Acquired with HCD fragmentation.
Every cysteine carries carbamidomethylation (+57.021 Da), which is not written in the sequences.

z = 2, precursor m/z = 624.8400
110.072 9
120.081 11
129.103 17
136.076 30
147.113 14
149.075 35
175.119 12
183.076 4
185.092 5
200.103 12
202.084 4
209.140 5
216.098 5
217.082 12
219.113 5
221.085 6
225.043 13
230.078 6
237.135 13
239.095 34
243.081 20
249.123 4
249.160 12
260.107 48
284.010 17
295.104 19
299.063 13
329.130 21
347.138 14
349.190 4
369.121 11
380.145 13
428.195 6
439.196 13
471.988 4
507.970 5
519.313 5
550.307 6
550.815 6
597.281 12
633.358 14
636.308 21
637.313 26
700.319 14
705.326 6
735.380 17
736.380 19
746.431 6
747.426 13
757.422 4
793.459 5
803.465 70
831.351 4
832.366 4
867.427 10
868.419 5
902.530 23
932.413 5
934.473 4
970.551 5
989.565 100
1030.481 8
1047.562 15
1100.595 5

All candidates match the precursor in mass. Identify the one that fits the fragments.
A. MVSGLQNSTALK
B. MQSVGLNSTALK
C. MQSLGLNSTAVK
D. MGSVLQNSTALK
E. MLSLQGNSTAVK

Final answer: B, MQSVGLNSTALK.

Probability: 90%
Identified fragments:
ion	m/z
y1-H2O	129.103
y1	147.113
b2-NH3	243.081
b2	260.107
b3-H2O	329.130
b3	347.138
b4-H2O	428.195
y5	519.313
y11-H2O++	550.307
y6	633.358
y8	803.465
y9	902.530
y10	989.565
y11-NH3	1100.595